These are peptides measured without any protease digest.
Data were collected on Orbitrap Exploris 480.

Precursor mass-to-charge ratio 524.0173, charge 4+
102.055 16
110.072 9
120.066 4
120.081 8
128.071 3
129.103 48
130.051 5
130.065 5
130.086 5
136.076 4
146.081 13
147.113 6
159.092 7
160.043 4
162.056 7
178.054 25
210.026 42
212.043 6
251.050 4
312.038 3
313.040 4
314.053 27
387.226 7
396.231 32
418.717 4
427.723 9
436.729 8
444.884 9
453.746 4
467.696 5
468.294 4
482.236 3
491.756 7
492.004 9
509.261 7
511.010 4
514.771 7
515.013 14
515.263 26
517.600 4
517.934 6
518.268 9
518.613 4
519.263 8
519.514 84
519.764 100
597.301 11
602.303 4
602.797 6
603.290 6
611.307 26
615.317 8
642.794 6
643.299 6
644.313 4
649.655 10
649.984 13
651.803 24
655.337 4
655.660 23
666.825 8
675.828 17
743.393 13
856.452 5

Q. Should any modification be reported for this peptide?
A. Negative.

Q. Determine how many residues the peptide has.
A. 16 amino acid residues.

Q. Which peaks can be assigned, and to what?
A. 519.764 precursor-NH3++++, 519.514 precursor-H2O++++, 129.103 y1-H2O, 396.231 y6++, 611.307 y9++, 651.803 b10++, 675.828 y10++, 102.055 a1, 649.984 b15+++ iso1, 597.301 b5-H2O, 649.655 b15+++, 518.268 y8++, 427.723 b7-H2O++, 492.004 y15++++ iso1, 666.825 y10-H2O++, 436.729 b7++, 615.317 b5, 387.226 y6-H2O++, 491.756 y15++++, 159.092 W immonium, 509.261 y8-H2O++, 602.797 y9-NH3++, 642.794 b10-H2O++, 643.299 b10-NH3++, 147.113 y1, 130.086 y1-NH3, 453.746 y7++, 602.303 y9-H2O++, 655.337 y15+++

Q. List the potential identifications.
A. EERLSKEWEDSKRWSK
Match probability: 99%
Alternatives: none in contention